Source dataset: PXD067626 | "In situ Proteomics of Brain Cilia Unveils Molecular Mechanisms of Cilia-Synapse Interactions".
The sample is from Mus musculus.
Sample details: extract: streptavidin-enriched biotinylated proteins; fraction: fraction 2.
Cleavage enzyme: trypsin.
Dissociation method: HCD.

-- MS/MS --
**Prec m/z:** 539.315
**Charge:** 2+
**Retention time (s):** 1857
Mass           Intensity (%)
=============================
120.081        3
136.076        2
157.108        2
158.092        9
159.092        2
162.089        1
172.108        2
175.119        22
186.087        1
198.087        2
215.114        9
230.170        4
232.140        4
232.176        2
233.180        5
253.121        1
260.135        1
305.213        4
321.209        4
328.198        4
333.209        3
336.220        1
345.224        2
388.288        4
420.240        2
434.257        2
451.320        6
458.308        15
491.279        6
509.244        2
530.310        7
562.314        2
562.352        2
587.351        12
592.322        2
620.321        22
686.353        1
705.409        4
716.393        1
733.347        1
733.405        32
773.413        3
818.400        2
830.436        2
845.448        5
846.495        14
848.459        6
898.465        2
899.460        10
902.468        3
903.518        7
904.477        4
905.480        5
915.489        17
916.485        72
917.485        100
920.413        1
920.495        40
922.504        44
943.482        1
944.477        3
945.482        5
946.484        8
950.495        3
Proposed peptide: (+304.21)-GEELIGR
Confidence: weak, 50%
Runners-up: (+304.21)-GEELLGR (weak, 50%)
These differ only by I and L, which have the same mass.
Matched peaks for the first candidate: 157.108 y(1)-H2O; 158.092 y(1)-NH3; 175.119 y(1); 215.114 y(2)-NH3; 232.140 y(2); 305.213 whole tag; 328.198 y(3)-NH3; 345.224 y(3); 458.308 y(4); 491.279 b(2); 530.310 precursor-H2O²⁺; 587.351 y(5); 592.322 a(3); 620.321 b(3); 705.409 a(4); 716.393 y(6); 733.405 b(4); 846.495 b(5); 903.518 b(6)